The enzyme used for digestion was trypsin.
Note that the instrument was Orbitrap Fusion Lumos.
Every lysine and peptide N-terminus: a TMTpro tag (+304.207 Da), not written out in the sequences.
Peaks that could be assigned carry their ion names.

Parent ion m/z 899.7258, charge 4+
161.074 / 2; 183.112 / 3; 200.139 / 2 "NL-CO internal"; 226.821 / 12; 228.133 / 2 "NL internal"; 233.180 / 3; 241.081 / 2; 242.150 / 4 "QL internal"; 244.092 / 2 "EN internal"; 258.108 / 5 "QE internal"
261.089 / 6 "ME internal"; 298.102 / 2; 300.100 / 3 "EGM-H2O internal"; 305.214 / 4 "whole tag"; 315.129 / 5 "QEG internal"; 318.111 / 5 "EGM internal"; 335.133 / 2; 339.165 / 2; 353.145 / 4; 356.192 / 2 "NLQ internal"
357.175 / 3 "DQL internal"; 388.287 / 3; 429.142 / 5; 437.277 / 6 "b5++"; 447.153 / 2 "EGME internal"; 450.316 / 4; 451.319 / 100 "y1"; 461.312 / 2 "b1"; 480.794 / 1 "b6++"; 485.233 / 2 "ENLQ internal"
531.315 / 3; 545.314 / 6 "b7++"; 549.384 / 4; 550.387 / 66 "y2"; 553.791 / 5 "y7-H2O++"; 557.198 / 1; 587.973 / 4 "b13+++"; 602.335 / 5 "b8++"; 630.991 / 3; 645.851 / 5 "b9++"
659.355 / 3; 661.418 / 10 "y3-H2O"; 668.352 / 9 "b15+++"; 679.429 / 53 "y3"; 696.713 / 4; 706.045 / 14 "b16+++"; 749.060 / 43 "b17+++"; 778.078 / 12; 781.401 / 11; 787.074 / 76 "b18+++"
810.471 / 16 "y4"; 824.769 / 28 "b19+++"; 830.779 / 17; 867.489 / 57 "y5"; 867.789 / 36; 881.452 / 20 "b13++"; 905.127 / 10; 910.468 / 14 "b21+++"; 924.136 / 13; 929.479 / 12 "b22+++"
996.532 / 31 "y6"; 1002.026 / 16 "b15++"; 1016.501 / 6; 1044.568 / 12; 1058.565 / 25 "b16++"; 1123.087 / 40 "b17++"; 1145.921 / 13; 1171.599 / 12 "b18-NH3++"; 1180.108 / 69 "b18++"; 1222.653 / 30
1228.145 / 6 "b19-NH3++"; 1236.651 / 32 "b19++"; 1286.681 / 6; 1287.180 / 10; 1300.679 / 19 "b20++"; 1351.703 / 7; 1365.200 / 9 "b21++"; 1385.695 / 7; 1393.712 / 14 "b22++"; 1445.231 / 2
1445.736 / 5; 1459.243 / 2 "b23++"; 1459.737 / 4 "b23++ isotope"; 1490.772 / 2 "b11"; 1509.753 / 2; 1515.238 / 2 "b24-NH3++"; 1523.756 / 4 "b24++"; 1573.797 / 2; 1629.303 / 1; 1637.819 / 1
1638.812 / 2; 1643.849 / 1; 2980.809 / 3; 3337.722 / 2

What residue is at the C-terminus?
K, that is, lysine.

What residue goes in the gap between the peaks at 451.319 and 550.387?
The gap equals 99.068 and corresponds to valine (V), which has a residue mass of 99.068.

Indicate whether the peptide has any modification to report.
The answer is no.

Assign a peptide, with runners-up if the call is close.
1. RAVIESENSAERDQLLENLQEGMEVK - 99%